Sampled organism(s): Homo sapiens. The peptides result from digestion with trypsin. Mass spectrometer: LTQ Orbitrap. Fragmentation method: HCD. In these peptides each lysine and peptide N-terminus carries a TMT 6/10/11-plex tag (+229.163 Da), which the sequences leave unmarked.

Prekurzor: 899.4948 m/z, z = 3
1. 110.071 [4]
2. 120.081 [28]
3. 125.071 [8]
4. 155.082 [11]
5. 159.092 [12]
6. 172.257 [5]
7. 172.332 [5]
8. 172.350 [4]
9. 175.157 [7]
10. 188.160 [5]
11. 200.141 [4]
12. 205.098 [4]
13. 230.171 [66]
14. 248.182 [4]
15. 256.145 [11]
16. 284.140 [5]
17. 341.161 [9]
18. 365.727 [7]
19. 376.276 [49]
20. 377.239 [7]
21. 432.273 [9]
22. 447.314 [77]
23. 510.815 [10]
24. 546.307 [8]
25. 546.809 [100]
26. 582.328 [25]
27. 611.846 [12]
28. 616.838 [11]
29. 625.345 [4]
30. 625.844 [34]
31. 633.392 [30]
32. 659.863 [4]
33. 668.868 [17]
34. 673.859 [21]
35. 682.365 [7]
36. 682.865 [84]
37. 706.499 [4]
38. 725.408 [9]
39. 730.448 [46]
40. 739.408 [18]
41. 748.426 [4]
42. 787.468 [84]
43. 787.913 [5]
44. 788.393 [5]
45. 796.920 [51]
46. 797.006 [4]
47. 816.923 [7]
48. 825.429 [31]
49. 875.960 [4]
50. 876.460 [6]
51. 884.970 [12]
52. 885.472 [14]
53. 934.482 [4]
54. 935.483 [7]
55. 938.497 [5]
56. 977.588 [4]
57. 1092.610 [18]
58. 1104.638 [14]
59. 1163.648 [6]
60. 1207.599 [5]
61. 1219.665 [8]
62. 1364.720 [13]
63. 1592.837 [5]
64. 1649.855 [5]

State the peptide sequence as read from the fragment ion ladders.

With m/z 899.4948 and charge 3+, the precursor has a neutral mass of 2695.463 Da.

y ladder, starting at 19.018 for water plus a proton, read from the C-terminus:
y1 376.276: +357.258 = K(+229.16)
y2 447.314: +71.038 = A
y3 633.392: +186.078 = W
y4 730.448: +97.056 = P
y5 787.468: +57.020 = G
y(n) 1104.638: +317.170 = an open gap
y(n) 1219.665: +115.027 = D
Delta (MH+ - last y): 1476.80 = an open gap

b series, read from the N-terminus, beginning at a proton (1.007):
b1 377.239: +376.232 = F with the terminal +229.16
b(n) 977.588: +600.349 = an open gap
b(n) 1092.610: +115.022 = D
b(n) 1163.648: +71.038 = A
b(n) 1364.720: +201.072 = possibly N + S
b(n) 1592.837: +228.117 = possibly D + L/I, or E + V
b(n) 1649.855: +57.018 = G

Joining the ladders at b 1364.720 and y 1219.665: 113.09 = L/I
Joining the ladders at b 1649.855 and y 787.468: 260.15 = possibly F + L/I

Sequence with mass gaps: F[gap 600.349]DA[gap 201.072]LDG[gap 260.15]GPWAK. Mass does not tell L from I, so L stands for either.

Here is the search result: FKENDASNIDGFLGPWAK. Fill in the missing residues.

600.349 = K[+229.1629]EN (calculated 600.343)
201.072 = SN (calculated 201.075)
260.15 = FL (calculated 260.152)
Its calculated mass is 2695.458 Da, and the precursor gives 2695.463.

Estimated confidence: 99%
Peak identities:
- y1, 376.276
- y2, 447.314
- y3, 633.392
- y4, 730.448
- y4(2+), 365.727
- y5, 787.468
- y8, 1104.638
- y9, 1219.665
- b1, 377.239
- b3(2+), 432.273
- b4, 977.588
- b5, 1092.610
- b5(2+), 546.809
- b6, 1163.648
- b6(2+), 582.328
- b7(2+), 625.844
- b8, 1364.720
- b8(2+), 682.865
- b9(2+), 739.408
- b10, 1592.837
- b10(2+), 796.920
- b11, 1649.855
- b11(2+), 825.429
- b7-H2O(2+), 616.838
- b8-H2O(2+), 673.859
- b10-H2O(2+), 787.913
- b11-NH3(2+), 816.923
- a2, 706.499
- int(GP), 155.082
- int(GF), 205.098
- int(PW-CO), 256.145
- int(PW), 284.140
- int(GPW), 341.161
- immonium F, 120.081
- immonium W, 159.092
- whole tag, 230.171